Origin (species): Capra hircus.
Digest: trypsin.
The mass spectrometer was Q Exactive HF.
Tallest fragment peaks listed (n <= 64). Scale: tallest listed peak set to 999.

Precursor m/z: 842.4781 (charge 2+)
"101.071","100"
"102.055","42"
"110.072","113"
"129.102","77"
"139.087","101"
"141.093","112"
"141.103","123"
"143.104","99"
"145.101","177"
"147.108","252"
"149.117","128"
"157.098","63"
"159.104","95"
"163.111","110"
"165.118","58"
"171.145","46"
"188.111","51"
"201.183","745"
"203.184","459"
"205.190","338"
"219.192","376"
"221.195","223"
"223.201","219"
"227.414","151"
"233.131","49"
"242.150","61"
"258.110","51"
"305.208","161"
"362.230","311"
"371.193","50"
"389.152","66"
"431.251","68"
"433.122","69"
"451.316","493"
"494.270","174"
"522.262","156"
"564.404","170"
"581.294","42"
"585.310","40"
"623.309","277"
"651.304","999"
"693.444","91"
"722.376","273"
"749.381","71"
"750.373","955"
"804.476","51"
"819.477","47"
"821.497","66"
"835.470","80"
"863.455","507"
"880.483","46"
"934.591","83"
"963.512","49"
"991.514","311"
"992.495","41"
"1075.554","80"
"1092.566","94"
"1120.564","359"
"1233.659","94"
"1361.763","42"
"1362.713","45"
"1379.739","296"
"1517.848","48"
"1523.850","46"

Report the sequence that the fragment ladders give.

The precursor sits at m/z 842.4781 with charge 2+, so the neutral mass is 1682.942 Da.

y ladder, starting at 19.018 for water plus a proton, read from the C-terminus:
y1 451.316: +432.298 = K(+304.21)
y2 564.404: +113.088 = L/I
y3 693.444: +129.040 = E
y4 821.497: +128.053 = Q
y5 934.591: +113.094 = L/I
End of the y ladder to MH+: 749.36 = an open gap

b series, read from the N-terminus, beginning at a proton (1.007):
b1 362.230: +361.223 = G with the terminal +304.21
b2 522.262: +160.032 = C(+57.02)
b3 651.304: +129.042 = E
b4 750.373: +99.069 = V
b5 863.455: +113.082 = L/I
b6 991.514: +128.059 = Q
b7 1120.564: +129.050 = E
b8 1233.659: +113.095 = L/I
(MH+ - H2O) less the final b ion: 432.28 = K(+304.21)

The matched sequence, (+304.21)-GC(+57.02)EVIQEIK(+304.21), has a theoretical mass of 1682.949 Da. The steps do not tell L from I, so the letters chosen there are not shown by the ladders.

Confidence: 0.99
Peak labels:
  101.07 imm Q
  102.06 imm E
  242.15 internal IQ
  362.23 b1
  371.19 internal IQE
  451.32 y1
  494.27 a2
  522.26 b2
  564.40 y2
  623.31 a3
  651.30 b3
  693.44 y3
  722.38 a4
  750.37 b4
  804.48 y4-NH3
  821.50 y4
  863.46 b5
  934.59 y5
  991.51 b6
  1092.57 a7
  1120.56 b7
  1233.66 b8